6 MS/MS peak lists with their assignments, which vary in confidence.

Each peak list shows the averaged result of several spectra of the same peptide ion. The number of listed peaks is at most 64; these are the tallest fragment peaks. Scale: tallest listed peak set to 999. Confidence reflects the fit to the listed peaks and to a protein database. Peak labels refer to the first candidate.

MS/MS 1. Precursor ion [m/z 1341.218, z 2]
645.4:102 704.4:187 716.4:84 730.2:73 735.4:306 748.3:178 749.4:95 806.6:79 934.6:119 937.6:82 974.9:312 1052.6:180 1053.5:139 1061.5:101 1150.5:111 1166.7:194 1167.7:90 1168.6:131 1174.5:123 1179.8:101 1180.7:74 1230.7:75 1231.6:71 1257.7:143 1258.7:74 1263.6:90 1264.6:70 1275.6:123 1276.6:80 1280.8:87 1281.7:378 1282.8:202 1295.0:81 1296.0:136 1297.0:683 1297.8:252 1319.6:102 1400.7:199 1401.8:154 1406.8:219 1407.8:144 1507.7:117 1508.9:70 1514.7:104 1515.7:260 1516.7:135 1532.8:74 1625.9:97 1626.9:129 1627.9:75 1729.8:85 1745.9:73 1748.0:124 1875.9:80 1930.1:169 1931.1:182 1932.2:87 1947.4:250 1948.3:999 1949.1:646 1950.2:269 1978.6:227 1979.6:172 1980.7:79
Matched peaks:
b5: 704.4
y6: 806.6
y7: 937.6
b8: 1061.5
b9: 1174.5
b10-H2O: 1257.7
b10-H2O 13C: 1258.7
b10: 1275.6
b10 13C: 1276.6
y12: 1406.8
y12 13C: 1407.8
y13: 1507.7
y13 13C: 1508.9
a13: 1532.8
b16: 1875.9
Call: (+304.21)-GGPGMPEMLTPTSAIMGAGLGK(+304.21)
Est. probability: 90%

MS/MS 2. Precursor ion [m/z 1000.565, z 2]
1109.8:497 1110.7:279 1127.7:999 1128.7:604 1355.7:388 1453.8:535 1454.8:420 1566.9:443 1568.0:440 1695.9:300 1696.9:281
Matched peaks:
b7: 1109.8
b7 13C: 1110.7
y10: 1127.7
y10 13C: 1128.7
y13: 1453.8
y13 13C: 1454.8
y14: 1566.9
y14 13C: 1568.0
Call: (+304.21)-EIVNIHVGLAEQAFR
Est. probability: 90%

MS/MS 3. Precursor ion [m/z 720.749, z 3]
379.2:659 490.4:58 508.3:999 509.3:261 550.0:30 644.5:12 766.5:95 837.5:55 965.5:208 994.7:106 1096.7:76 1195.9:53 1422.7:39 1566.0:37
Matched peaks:
y3: 379.2
y4-H2O: 490.4
y4: 508.3
y4 13C: 509.3
y15²⁺: 766.5
y9: 965.5
b8: 1096.7
b9: 1195.9
b13: 1566.0
Call: (+304.21)-LPLGLANLVEAAVSEGFR
Est. probability: 90%

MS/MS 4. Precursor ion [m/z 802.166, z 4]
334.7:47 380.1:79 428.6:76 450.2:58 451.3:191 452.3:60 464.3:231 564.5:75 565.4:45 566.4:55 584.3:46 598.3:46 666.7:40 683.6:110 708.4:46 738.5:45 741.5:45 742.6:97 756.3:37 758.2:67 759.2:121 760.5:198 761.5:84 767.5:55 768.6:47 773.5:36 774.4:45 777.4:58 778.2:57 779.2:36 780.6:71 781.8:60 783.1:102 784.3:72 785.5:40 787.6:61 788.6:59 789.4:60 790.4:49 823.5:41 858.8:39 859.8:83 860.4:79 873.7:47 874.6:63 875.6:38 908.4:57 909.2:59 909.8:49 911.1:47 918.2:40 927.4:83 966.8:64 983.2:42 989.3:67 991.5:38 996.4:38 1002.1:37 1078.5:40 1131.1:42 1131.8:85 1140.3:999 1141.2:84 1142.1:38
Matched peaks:
y1: 451.3
b5²⁺: 464.3
a2: 584.3
b3: 759.2
y12²⁺: 789.4
b5: 927.4
y15²⁺: 991.5
y18²⁺: 1140.3
Call: (+304.21)-M(+15.99)C(+57.02)M(+15.99)PAPTVEQFVEAVTETVLANK(+304.21)
Est. probability: 90%

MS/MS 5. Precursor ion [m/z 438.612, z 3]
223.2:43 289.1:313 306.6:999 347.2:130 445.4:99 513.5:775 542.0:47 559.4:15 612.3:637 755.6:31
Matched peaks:
y5²⁺: 223.2
y3: 289.1
y5: 445.4
b8²⁺: 513.5
b9²⁺: 542.0
Call: (+304.21)-LAPAVIVGGGR
Est. probability: 60%

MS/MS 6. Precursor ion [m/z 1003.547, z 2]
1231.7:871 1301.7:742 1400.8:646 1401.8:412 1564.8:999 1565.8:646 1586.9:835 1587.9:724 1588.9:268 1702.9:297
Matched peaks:
b10: 1231.7
y13: 1301.7
y14: 1400.8
y14 13C: 1401.8
b13: 1564.8
b13 13C: 1565.8
y16: 1586.9
y16 13C: 1587.9
Call: (+304.21)-DSVVLSGGPDYAVPLGR
Est. probability: 90%

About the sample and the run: Derived from Arabidopsis thaliana. Fragmentation used: CID. Fragment tolerance: 0.5 m/z.